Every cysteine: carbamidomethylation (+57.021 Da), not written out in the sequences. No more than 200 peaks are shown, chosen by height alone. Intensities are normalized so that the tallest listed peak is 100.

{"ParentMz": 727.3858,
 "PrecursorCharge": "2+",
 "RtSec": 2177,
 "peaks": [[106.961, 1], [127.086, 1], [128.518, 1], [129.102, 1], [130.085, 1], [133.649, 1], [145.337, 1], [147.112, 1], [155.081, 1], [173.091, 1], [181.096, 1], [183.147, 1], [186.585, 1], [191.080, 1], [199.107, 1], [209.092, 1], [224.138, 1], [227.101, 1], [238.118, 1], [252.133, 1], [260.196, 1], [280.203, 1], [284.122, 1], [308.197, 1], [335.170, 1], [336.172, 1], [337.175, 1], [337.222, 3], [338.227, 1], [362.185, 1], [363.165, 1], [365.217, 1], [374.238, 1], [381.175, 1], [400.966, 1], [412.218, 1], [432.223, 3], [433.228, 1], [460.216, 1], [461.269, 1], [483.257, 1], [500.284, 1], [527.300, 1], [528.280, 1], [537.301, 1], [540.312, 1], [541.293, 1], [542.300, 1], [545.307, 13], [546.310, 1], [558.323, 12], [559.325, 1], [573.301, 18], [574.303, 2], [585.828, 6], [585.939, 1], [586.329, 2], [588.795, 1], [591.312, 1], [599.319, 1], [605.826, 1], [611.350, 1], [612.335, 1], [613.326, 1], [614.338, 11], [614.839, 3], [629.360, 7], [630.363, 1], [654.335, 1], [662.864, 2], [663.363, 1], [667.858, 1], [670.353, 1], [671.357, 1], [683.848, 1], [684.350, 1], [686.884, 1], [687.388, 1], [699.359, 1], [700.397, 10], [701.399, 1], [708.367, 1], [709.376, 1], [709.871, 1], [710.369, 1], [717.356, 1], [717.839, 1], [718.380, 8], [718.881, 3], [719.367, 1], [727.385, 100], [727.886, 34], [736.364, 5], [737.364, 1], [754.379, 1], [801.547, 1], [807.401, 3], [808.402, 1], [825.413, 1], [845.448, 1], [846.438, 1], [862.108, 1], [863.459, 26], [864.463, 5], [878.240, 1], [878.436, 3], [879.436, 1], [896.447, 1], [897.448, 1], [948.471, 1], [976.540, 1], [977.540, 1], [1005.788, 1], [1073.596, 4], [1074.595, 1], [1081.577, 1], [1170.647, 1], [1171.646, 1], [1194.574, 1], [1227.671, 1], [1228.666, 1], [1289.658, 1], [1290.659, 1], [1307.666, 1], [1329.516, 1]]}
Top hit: EPGPPIYAAPSNLK - 0.99
Modifications: none
Calculated monoisotopic mass: 1452.7613 Da
Mass error: -2.9 ppm
Cleavages seen: 13 of 13
Observed mass: 1452.757 Da
Residues whose order the peaks leave open: none
Assigned peaks: 727.385: parent 2+, 727.886: parent 2+ isotope, 863.459: y8, 573.301: b6-H2O, 558.323: y5, 614.338: y12 2+, 700.397: y7, 718.380: parent-H2O 2+, 629.360: y6, 585.828: y11 2+, 736.364: b7-H2O, 864.463: y8 isotope, 1073.596: y10, 807.401: b8-H2O, 614.839: y12 2+ isotope, 718.881: parent-H2O 2+ isotope, 878.436: b9-H2O, 574.303: b6-H2O isotope, 662.864: y13 2+, 586.329: y11 2+ isotope, 701.399: y7 isotope, 365.217: int. GPPI, 1227.671: y12, 147.112: y1, 976.540: y9, 559.325: y5 isotope, 363.165: b4-H2O, 630.363: y6 isotope, 1074.595: y10 isotope, 737.364: b7-H2O isotope, 260.196: y2, 127.086: int. PG-CO, 896.447: b9, 460.216: b5-H2O, 537.301: y10 2+, 808.402: b8-H2O isotope, 155.081: int. PG, 252.133: int. PGP, 209.092: b2-H2O, 1289.658: b13-H2O, 1170.647: y11, 879.436: b9-H2O isotope, 663.363: y13 2+ isotope, 541.293: y5-NH3, 199.107: a2, 591.312: b6, 461.269: y4, 846.438: y8-NH3, 825.413: b8, 754.379: b7, 1307.666: b13, 227.101: b2, 374.238: y3, 1228.666: y12 isotope, 977.540: y9 isotope, 612.335: y6-NH3, 130.085: y1-NH3, 605.826: y12-NH3 2+, 412.218: int. PSNL, 381.175: b4, 129.102: y1-H2O, 1290.659: b13-H2O isotope, 1194.574: b12, 1171.646: y11 isotope, 845.448: y8-H2O, 540.312: y5-H2O, 611.350: y6-H2O, 897.448: b9 isotope, 542.300: y5-NH3 isotope, 284.122: b3, 308.197: int. PPI

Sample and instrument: Sample conditions: run type: standard. Ions fragmented via HCD. Origin: chemical peptide synthesis.